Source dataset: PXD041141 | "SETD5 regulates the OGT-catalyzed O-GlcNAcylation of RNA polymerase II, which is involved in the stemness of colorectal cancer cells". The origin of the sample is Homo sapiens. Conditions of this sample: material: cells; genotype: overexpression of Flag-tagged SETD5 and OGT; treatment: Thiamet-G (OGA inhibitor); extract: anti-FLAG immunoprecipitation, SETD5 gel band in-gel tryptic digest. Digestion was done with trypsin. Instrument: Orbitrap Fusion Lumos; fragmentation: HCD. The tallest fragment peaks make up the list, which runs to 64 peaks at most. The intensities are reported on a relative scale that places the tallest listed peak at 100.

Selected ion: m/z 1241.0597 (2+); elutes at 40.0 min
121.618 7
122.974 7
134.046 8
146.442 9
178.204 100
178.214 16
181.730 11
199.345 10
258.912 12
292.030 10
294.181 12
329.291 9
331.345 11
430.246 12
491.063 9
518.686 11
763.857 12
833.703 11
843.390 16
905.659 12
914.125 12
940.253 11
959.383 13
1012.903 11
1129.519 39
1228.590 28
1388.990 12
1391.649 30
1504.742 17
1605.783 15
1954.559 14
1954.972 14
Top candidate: EIQDDM[+15.9949]QTLYVNTAADSFEFK (90%)
Mods: oxidation on M6 | Calculated monoisotopic mass: 2480.1053 Da | Error: -0.2 ppm | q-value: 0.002 | Protein: Structural maintenance of chromosomes flexible hinge domain-containing protein 1 (SMCHD1, A6NHR9) | Residues: 394-414 | Species: Homo sapiens | Neutral mass: 2480.105 Da | Order taken from the database: E1-Q7, N12-A14, A15-E19, F20-K21
Labelled peaks:
121.618 7 ?
122.974 7 ?
134.046 8 ?
146.442 9 ?
178.204 100 ?
178.214 16 ?
181.730 11 ?
199.345 10 ?
258.912 12 ?
292.030 10 ?
294.181 12 y2
329.291 9 ?
331.345 11 ?
430.246 12 ?
491.063 9 ?
518.686 11 ?
763.857 12 ?
833.703 11 ?
843.390 16 y7
905.659 12 ?
914.125 12 ?
940.253 11 ?
959.383 13 b8-H2O
1012.903 11 ?
1129.519 39 y10
1228.590 28 y11
1388.990 12 ?
1391.649 30 y12
1504.742 17 y13
1605.783 15 y14
1954.559 14 ?
1954.972 14 ?